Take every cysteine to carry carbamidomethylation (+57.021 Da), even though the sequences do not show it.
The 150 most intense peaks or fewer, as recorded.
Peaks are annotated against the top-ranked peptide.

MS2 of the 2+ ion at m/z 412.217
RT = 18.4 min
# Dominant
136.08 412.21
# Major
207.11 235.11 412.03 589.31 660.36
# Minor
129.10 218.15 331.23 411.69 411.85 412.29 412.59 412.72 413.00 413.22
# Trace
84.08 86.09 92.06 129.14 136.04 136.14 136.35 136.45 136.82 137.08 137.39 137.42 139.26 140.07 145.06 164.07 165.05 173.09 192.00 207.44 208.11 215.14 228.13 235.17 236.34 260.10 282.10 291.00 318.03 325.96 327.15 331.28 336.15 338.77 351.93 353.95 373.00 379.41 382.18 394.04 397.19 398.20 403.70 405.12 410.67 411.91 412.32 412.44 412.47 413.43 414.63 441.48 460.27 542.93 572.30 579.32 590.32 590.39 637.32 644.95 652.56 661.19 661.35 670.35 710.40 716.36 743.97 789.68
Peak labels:
* 218.15 = y(2)
* 331.23 = y(3)
* 460.27 = y(4)
* 589.31 = y(5)
* 660.36 = y(6)
* 235.11 = b(2)
* 129.10 = y(1)-H2O
* 207.11 = a(2)
* 336.15 = a(3)
* 403.70 = p-NH3^2
* 412.21 = p^2
* 84.08 = Imm-K-NH3
* 86.09 = Imm-L/I
* 136.08 = Imm-Y
Plausible peptides:
1) YAEEIAK	90%
Elemental formula: C37H58N8O13
Theoretical neutral mass: 822.4123 Da
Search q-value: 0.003
Protein: Gas vesicle protein A (gvpA, P23761)
Position in protein: 54-60
Organism: Haloferax mediterranei
Observed mass: 822.419 Da
Termini: one end was not made by the enzyme
Stretches of unproven order: A6-K7

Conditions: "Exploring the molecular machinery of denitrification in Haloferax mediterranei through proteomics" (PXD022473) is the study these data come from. Derived from Haloferax mediterranei ATCC 33500. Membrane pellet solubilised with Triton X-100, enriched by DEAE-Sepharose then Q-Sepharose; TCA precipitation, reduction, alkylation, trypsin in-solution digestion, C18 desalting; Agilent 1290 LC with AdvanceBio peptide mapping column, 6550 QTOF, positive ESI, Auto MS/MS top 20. Sample conditions: strain: R-4 (ATCC 33500); material: membrane fraction (detergent micelles); genotype: wild type; treatment: anaerobic with 50 mM nitrate (denitrifying); time: 6 days anaerobic incubation; medium: 20% salt water with 0.5% yeast extract; extract: Triton X-100 solubilised membrane proteins; method: reversed-phase peptide LC, positive ESI QTOF, Auto MS/MS. Digestion was done with trypsin. Peptides were fragmented with CID.